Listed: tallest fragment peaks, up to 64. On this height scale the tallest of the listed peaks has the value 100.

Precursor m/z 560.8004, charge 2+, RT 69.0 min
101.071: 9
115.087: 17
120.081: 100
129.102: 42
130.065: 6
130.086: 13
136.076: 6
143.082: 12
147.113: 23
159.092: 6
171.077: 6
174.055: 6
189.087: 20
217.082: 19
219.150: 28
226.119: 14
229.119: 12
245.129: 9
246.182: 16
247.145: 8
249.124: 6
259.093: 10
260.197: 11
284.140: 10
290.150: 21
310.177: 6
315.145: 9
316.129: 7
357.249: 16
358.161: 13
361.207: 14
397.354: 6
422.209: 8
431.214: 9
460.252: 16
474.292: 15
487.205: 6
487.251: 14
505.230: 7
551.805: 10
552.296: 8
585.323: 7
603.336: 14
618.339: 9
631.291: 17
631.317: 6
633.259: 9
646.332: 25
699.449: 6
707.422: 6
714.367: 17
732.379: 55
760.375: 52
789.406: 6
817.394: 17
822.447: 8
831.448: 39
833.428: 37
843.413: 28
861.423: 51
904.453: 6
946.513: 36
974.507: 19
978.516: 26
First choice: AAFVEELDKV
Reliability: 0.99
Precursor error: +4.5 ppm; Bond coverage: 7 of 9; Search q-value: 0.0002; Source protein: DNA topoisomerase 2-beta (TOP2B, Q02880); Organism: Homo sapiens; Precursor neutral mass: 1119.586 Da; Order not shown by the fragments: K9-V10
Peak identities: 246.182 = y2 | 361.207 = y3 | 474.292 = y4 | 603.336 = y5 | 732.379 = y6 | 831.448 = y7 | 978.516 = y8 | 143.082 = b2 | 290.150 = b3 | 585.323 = y5-18 | 714.367 = y6-18 | 115.087 = a2 | 358.161 = int. VEE | 487.205 = int. EELD | 505.230 = int. FVEE | 120.081 = immonium F

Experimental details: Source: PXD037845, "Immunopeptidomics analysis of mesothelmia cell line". The biological material was derived from Homo sapiens. No enzymatic digestion preceded the measurement of these peptides. Spectrometer: Orbitrap Fusion.